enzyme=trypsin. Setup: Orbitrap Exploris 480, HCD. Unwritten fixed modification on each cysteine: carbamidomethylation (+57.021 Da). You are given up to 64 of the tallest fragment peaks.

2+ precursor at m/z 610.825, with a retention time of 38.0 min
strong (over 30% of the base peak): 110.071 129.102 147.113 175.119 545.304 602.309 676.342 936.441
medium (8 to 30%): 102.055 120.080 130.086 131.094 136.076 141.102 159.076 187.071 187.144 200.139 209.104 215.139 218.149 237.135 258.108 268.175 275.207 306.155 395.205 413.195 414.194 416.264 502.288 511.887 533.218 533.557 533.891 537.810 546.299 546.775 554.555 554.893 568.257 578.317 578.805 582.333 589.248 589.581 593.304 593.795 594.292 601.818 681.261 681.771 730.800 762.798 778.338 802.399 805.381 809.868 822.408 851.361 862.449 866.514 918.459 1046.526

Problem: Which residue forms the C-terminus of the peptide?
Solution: R, arginine.

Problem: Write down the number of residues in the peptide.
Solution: 9 residues in total.

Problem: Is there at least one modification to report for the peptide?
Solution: No, there is none to report.

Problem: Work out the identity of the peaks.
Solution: 175.119 [y1 +R], 416.264 [y3 +LQ], 545.304 [y4 +E], 936.441 [y7 +FED], 546.775 [y8++ +R], 676.342 [b5], 805.381 [b6 +E], 918.459 [b7 +L], 1046.526 [b8 +Q], 268.175 [b2-NH3], 601.818 [p-H2O++], 602.309 [p-NH3++], 102.055 [immonium E], 120.080 [immonium F]

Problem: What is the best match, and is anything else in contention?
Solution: KRFEDELQR
Probability correct: 99%